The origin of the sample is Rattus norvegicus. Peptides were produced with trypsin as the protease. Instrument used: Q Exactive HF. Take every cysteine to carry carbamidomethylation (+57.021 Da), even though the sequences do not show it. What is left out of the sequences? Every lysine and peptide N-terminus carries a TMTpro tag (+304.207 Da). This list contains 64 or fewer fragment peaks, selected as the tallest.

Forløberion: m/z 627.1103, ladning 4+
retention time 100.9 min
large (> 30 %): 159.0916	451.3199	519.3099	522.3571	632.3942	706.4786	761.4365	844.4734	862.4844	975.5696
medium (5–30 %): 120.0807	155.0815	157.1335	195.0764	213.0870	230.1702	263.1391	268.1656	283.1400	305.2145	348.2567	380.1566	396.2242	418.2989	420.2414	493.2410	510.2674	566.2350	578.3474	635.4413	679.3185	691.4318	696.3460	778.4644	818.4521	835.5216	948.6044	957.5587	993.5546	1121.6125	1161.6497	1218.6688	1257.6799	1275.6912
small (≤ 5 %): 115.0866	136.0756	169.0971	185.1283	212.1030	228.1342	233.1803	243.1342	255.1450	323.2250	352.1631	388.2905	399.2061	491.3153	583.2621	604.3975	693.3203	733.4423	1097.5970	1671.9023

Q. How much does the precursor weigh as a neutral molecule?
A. 2504.412 Da, calculated as (m/z − 1.00728) × 4.

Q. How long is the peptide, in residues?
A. It contains 18 residues.

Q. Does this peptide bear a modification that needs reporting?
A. Modifications to report: none.

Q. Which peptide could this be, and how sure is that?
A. DVLETLWGGPANLEAIAK - very high, 99%

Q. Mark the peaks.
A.
m/z 155.0815: internal GP
m/z 157.1335: internal AI-CO
m/z 159.0916: imm W
m/z 169.0971: internal PA
m/z 185.1283: internal AI
m/z 212.1030: internal GGP
m/z 228.1342: internal NL
m/z 243.1342: internal LE
m/z 283.1400: internal PAN
m/z 305.2145: whole tag
m/z 396.2242: internal PANL
m/z 420.2414: b1
m/z 451.3199: y1
m/z 491.3153: a2
m/z 519.3099: b2
m/z 522.3571: y2
m/z 604.3975: a3
m/z 632.3942: b3
m/z 635.4413: y3
m/z 706.4786: y4
m/z 733.4423: a4
m/z 761.4365: b4
m/z 835.5216: y5
m/z 844.4734: b5-H2O
m/z 862.4844: b5
m/z 948.6044: y6
m/z 957.5587: b6-H2O
m/z 975.5696: b6
m/z 1161.6497: b7
m/z 1218.6688: b8
m/z 1257.6799: b9-H2O
m/z 1275.6912: b9

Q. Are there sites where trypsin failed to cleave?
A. There are none.

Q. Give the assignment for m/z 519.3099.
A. m/z 519.3099, ion b2, the first 2 residues (DV), charge 1+.